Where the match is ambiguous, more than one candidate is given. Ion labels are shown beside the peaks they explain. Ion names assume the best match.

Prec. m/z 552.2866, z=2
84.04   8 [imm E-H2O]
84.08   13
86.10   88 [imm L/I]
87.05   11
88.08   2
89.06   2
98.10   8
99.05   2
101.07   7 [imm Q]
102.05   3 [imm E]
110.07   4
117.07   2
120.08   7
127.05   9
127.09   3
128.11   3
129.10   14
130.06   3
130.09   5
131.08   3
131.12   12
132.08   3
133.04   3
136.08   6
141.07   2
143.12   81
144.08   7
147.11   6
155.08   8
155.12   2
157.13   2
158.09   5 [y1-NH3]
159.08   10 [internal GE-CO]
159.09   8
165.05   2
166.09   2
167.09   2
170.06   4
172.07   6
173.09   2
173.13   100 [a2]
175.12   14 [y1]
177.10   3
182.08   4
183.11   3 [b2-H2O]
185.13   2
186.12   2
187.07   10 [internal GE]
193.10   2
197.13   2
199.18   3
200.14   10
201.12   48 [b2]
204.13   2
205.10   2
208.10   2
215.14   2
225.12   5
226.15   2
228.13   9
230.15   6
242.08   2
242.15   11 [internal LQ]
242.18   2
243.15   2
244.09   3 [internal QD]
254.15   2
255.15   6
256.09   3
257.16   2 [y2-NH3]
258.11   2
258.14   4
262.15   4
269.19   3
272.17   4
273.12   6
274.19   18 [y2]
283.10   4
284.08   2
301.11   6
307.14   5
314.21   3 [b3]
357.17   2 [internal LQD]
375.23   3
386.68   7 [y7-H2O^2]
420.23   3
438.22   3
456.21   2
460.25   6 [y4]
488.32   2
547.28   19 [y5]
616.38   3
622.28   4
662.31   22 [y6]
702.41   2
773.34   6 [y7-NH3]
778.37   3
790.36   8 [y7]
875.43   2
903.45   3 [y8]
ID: SLLQDSGEVR, very high, 99%
Modifications: none
Precursor error: -2.9 ppm
Share of listed intensity explained: 51%
Bonds covered: 7 of 9
Termini: one end was not made by the enzyme
Order not shown by the fragments: S1-L2, G7-E8

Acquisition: Conditions of this sample: genotype: wild type. Enzyme: trypsin. Fragmentation was carried out by HCD.